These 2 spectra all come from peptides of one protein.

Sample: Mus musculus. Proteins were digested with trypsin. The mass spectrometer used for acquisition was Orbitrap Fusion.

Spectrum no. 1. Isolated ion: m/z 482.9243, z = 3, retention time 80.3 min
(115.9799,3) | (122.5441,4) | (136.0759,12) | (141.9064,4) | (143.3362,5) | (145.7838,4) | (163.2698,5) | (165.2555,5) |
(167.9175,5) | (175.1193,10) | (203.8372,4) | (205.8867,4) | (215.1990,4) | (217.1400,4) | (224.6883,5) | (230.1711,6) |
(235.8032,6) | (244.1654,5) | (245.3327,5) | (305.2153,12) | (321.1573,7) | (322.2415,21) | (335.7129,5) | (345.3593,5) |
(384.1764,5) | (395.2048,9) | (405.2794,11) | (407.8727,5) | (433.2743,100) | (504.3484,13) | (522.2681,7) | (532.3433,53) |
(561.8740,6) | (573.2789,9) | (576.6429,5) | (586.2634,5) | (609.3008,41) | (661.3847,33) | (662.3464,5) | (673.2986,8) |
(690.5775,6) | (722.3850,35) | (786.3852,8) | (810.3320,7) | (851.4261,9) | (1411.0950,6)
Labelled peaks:
immonium Y 136.0759
y1 175.1193
whole tag 305.2153
y2-NH3 321.1573
a1 405.2794
b1 433.2743
a2 504.3484
y4-CH4SO 522.2681
b2 532.3433
y4 586.2634
y5-CH4SO 609.3008
b3 661.3847
y5 673.2986
y6-CH4SO 722.3850
y6 786.3852
y7-CH4SO 851.4261
Possible identities:
1. (+304.21)-QVELSTM(+15.99)YR (firm)

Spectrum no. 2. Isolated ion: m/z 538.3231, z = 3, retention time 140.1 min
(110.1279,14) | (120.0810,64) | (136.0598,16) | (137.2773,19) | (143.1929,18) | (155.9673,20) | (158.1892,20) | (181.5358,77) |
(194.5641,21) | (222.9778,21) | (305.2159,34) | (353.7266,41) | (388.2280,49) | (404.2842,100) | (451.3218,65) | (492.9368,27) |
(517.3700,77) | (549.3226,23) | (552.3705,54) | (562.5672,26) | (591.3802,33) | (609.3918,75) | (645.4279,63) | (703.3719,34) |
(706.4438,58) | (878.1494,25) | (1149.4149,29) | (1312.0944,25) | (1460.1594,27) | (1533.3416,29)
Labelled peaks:
immonium F 120.0810
whole tag 305.2159
y4++ 353.7266
b1 404.2842
y1 451.3218
b2 517.3700
y2 552.3705
y3-H2O 591.3802
y3 609.3918
b3 645.4279
y4 706.4438
Possible identities:
1. (+304.21)-VLQFDPGTK(+304.21) (firm)

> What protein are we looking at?
Glutamate receptor ionotropic, NMDA 1 (Grin1, P35438).

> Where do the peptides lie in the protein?
VLQFDPGTK (194-202), QVELSTMYR (696-704).

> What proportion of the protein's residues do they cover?
The sequence coverage is 18 of 938 residues, equal to 2%.